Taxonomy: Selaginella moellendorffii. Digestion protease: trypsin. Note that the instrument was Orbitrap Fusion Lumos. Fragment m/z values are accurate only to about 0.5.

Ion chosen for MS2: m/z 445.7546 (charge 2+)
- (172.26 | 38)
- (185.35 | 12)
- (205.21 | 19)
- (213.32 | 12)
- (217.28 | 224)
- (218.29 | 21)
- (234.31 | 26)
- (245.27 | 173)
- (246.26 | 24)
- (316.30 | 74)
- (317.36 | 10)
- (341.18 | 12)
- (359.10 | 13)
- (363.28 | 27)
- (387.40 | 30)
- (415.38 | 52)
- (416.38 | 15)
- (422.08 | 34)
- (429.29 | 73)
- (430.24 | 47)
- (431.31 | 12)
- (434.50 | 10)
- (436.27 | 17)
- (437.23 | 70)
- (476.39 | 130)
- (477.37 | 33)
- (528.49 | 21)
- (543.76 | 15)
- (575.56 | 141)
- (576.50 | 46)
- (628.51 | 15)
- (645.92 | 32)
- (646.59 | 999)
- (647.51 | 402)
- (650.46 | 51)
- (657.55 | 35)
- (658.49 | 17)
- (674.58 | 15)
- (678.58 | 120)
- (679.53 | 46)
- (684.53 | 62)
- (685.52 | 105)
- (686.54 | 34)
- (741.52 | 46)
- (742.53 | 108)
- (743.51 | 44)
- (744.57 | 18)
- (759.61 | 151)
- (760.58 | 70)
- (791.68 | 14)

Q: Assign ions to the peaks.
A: y2 +SK 234.31, y3 +E 363.28, y4 +L 476.39, y5 +V 575.56, y6 +A 646.59, y7 +L 759.61, b2 +ML 245.27, b3 +A 316.30, b4 +V 415.38, b5 +L 528.49, b6 +E 657.55, y7-H2O 741.52, y7-NH3 742.53, a4 387.40, a2 or y2-NH3 217.28, b4 13C 416.38, y4 13C 477.37, y5 13C 576.50, y6 13C 647.51, b6 13C 658.49, y7-NH3 13C 743.51, y7 13C 760.58

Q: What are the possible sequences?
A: MLAVLESK
Match probability: 0.99
Competing matches: none close